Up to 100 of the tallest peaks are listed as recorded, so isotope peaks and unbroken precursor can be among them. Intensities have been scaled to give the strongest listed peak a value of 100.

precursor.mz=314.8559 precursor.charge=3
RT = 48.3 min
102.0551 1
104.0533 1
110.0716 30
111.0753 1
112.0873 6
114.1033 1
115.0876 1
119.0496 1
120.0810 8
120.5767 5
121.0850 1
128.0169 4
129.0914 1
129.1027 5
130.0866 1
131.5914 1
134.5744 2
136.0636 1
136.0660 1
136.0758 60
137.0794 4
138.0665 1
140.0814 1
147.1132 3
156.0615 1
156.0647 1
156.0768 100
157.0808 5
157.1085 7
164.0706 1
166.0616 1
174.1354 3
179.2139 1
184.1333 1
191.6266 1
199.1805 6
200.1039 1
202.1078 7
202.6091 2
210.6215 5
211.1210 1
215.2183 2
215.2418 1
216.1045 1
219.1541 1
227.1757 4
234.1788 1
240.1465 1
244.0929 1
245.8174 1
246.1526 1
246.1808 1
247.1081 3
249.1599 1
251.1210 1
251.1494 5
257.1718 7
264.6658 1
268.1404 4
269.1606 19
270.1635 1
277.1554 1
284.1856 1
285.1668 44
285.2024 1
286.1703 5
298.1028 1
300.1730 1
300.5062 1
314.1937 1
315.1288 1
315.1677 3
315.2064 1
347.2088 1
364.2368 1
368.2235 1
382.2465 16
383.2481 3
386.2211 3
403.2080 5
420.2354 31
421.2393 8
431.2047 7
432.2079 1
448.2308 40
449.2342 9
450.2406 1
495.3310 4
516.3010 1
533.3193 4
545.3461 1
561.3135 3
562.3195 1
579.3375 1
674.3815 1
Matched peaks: y1 156.08, y2 269.16, y3 382.25, y3^2 191.63, y4 495.33, b2 285.17, b3 448.23, b4 561.31, y1-H2O 138.07, y2-H2O 251.15, y3-H2O 364.24, b2-NH3 268.14, b2-NH3^2 134.57, b3-NH3 431.20, b3-NH3^2 216.10, a2 257.17, a3 420.24, a4 533.32, internal-LL-CO 199.18, internal-LL 227.18, internal-YL-CO 249.16, internal-YL 277.16, Imm-H 110.07, Imm-R-NH3 112.09, Imm-Y 136.08, Imm-H isotope 111.08, Imm-Y isotope 137.08, y1 isotope 157.08, y2 isotope 270.16, b2 isotope 286.17, y3 isotope 383.25, a3 isotope 421.24, b3-NH3 isotope 432.21, b3 isotope 449.23, b3 2nd isotope 450.24, b4 isotope 562.32
Top candidate: RQYLLLH, 0.98
Calculated monoisotopic mass: 941.5447 Da
Mass error: +1.3 ppm
Bond coverage: 5 of 6
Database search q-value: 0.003
Cleavage: one end was not made by the enzyme

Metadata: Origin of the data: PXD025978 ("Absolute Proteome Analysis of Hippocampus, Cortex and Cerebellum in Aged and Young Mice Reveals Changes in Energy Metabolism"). Biological source: Mus musculus. The sample: strain: C57BL/10J; extract: SDS lysate, MED FASP LysC and trypsin digest. Proteins were digested with trypsin. Fragmentation: HCD; instrument: Q Exactive HF.